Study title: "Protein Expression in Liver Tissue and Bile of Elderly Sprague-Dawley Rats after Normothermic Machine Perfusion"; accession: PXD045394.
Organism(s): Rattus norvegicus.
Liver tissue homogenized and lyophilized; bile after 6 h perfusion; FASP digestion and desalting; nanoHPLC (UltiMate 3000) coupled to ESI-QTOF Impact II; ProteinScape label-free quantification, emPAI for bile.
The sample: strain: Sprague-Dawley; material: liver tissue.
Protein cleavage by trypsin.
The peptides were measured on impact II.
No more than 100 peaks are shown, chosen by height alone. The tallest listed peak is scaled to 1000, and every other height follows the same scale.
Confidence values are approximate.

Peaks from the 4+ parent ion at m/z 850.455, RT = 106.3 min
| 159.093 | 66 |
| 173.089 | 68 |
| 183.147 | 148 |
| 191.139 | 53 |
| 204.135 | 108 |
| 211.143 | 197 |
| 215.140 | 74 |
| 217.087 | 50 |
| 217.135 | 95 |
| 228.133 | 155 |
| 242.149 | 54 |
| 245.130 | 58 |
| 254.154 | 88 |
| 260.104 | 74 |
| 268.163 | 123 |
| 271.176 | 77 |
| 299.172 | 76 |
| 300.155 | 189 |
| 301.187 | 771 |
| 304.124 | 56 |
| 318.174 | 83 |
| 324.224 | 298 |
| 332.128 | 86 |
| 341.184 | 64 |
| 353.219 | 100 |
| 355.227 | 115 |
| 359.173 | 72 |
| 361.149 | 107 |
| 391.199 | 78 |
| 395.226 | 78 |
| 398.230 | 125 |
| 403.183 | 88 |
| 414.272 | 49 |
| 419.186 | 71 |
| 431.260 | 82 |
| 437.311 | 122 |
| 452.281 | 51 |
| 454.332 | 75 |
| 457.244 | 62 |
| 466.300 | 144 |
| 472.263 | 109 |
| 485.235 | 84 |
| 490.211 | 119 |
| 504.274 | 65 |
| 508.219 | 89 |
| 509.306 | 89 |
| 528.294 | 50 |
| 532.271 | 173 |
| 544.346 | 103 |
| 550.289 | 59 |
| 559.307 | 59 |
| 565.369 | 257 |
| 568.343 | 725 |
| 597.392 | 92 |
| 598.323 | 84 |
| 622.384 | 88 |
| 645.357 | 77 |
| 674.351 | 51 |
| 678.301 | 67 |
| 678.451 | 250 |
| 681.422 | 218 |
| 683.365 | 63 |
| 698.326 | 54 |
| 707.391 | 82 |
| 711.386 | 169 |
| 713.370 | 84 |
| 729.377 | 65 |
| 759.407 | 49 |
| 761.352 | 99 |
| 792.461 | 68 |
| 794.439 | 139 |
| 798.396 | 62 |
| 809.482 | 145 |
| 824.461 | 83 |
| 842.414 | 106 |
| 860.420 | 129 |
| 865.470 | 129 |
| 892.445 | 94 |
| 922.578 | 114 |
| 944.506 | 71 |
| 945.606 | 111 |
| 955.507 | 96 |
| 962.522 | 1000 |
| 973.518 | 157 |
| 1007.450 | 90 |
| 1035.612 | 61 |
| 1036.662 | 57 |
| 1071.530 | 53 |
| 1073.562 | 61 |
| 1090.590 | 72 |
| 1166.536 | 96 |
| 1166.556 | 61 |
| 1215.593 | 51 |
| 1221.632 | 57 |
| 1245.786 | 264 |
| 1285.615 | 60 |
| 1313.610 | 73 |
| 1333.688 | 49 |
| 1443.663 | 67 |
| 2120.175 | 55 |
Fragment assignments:
y2 +GK	204.135
y3 +P	301.187
y4 +L	414.272
y6 +PG	568.343
y7 +I	681.422
y8 +Q	809.482
y9 +L	922.578
y12 +PIL	1245.786
b2 +TL	215.140
b5 +KES	559.307
b8 +FGE	892.445
b9 +D	1007.450
b13	1443.663
y8-NH3	792.461
y20-NH3++	1035.612
b4-NH3++	228.133
int LNA	299.172
int AEV	300.155
int MAE	332.128
int IPIL	437.311
int PILLQ	565.369
int PILLQI	678.451
Match: TLKESFGEDTGFMAEVLNAIPILLQIPGLPGK (90%)
Elemental formula: C156H252N36O46S | Monoisotopic mass: 3397.8207 Da | Matched intensity: 34% | Bonds covered: 13 of 31 | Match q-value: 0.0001 | Species: Rattus norvegicus